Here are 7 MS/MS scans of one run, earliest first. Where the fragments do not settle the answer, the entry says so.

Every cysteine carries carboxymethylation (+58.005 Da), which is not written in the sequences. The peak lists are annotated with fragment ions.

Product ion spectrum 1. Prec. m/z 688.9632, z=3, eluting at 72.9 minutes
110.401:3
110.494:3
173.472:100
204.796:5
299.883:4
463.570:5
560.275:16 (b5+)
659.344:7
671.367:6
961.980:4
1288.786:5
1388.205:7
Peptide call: MVLESTMVCVDNSEYMR
ID confidence: 60%

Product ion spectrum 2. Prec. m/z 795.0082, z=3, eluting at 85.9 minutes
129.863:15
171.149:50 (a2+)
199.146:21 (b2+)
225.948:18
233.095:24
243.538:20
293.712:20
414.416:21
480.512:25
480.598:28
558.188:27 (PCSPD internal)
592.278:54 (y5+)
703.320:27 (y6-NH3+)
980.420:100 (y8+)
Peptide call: VVDGTPCSPDSTSVCVQGQCVK
ID confidence: 60%

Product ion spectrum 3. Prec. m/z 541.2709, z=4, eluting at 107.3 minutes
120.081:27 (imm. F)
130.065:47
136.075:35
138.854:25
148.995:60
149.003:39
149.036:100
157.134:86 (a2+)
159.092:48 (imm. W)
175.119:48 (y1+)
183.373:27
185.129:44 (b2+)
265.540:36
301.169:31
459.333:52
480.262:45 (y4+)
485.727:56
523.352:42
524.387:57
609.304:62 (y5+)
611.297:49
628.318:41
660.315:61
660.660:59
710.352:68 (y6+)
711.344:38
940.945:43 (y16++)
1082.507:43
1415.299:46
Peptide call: LAPGGHVGRFCIWTESAFR
ID confidence: 90%
Precursor mass error: +0.8 ppm
Protein match: Large ribosomal subunit protein uL4 (RPL4, P36578)

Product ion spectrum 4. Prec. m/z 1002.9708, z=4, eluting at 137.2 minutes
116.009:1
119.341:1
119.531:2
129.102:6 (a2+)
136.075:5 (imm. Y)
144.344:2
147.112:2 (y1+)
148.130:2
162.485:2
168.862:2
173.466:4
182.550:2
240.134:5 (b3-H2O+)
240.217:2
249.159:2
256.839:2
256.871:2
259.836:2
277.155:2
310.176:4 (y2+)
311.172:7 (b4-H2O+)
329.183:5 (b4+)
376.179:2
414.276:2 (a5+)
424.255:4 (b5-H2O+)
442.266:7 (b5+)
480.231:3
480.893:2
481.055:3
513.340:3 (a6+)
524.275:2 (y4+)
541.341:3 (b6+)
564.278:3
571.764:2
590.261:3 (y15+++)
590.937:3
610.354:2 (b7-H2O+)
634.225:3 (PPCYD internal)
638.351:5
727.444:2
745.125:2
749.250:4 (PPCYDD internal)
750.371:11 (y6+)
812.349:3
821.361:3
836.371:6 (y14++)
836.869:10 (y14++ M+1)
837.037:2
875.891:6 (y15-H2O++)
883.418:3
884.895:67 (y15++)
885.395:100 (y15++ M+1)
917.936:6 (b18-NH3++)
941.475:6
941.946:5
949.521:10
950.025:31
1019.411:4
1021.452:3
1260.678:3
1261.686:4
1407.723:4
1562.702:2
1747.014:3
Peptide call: GVTALVSDAIHNDLQDDSLYLPPCYDDAAKPEDVYK
ID confidence: 90%
Precursor mass error: -2.0 ppm
Protein match: DNA-directed RNA polymerase I subunit RPA49 (POLR1E, Q9GZS1)

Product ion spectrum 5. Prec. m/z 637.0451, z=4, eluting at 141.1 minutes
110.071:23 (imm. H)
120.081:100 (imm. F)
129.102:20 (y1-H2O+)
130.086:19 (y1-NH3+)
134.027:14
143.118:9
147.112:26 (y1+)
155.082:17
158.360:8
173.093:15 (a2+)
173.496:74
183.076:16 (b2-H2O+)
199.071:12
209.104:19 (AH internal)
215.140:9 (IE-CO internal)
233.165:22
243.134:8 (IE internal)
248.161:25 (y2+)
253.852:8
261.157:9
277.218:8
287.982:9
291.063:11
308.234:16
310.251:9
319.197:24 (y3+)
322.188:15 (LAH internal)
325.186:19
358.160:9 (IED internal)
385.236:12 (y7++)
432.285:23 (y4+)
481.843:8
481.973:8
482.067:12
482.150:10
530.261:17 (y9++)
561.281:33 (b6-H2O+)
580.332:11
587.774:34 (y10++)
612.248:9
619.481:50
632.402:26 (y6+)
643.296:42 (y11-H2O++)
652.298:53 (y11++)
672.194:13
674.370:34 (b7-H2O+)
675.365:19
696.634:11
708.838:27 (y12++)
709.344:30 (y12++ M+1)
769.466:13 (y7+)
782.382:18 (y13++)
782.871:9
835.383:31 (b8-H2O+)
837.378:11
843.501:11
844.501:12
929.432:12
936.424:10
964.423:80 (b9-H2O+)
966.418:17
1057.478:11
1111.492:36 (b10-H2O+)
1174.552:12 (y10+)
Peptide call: EAGLAHLCEFIEDCEHTVLATK
ID confidence: 99%
Precursor mass error: +0.0 ppm
Protein match: Coatomer subunit gamma-2 (COPG2, Q9UBF2)

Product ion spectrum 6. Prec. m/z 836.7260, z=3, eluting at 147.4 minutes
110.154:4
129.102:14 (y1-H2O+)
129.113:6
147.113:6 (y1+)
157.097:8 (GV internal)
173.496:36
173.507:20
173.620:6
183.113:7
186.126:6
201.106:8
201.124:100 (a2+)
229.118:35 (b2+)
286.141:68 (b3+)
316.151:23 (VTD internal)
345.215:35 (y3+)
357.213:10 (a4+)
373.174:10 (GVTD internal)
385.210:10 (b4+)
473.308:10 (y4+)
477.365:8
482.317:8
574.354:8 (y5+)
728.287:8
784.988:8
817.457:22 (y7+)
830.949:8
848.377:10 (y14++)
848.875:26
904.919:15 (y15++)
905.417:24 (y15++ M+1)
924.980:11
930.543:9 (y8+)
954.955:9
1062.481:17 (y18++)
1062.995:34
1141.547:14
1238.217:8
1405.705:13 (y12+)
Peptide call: DLGVTDVLCEACDQLGWTKPTK
ID confidence: 99%
Precursor mass error: +0.1 ppm
Protein match: Probable ATP-dependent RNA helicase DDX47 (DDX47, Q9H0S4)

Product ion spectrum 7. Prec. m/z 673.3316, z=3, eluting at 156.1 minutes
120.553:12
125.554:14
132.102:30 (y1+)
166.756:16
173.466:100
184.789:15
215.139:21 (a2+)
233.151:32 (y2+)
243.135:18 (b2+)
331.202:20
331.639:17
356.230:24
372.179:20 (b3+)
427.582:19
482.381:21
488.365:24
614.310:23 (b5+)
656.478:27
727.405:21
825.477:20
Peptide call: ELEELLLEASQESGQETL
ID confidence: 90%
Precursor mass error: -0.5 ppm
Protein match: Protein phosphatase 1 regulatory subunit 37 (PPP1R37, O75864)

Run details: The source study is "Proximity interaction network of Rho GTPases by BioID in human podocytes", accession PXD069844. The sample was obtained from Homo sapiens. The sample: material: immortalized podocytes, streptavidin pulldown. The sample was digested using trypsin. Tandem mass spectra were obtained on Orbitrap Fusion.